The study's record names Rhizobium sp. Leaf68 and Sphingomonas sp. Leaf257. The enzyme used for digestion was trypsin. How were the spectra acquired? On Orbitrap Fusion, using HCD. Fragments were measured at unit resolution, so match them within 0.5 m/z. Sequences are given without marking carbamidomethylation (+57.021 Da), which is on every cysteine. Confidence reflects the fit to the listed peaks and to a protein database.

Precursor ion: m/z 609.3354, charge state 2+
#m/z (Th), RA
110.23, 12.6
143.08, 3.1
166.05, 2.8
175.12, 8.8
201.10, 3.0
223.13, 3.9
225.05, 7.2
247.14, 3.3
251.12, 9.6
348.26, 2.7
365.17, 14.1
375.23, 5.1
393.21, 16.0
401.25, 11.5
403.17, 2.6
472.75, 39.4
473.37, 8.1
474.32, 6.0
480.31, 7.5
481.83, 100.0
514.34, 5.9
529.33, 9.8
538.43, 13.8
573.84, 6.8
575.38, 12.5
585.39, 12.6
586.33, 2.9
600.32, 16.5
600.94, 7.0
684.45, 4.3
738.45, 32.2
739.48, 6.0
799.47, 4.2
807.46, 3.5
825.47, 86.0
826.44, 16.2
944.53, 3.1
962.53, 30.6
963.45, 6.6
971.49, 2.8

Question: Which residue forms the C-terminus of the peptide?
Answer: That is arginine (R).

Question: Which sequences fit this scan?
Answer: AAIHSYTVSLR
P(correct): 0.99
Close rivals: -

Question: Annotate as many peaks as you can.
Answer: Imm-H 110.23, b2 143.08, y1 175.12, a4 365.17, b4 393.21, y8-18^2 472.75, y4 474.32, b5 480.31, y8^2 481.83, y9-18^2 529.33, y9^2 538.43, y10^2 573.84, y5 575.38, parent-18^2 600.32, y6 738.45, y6 13C 739.48, y7-18 807.46, y7 825.47, y7 13C 826.44, y8-18 944.53, y8 962.53, y8 13C 963.45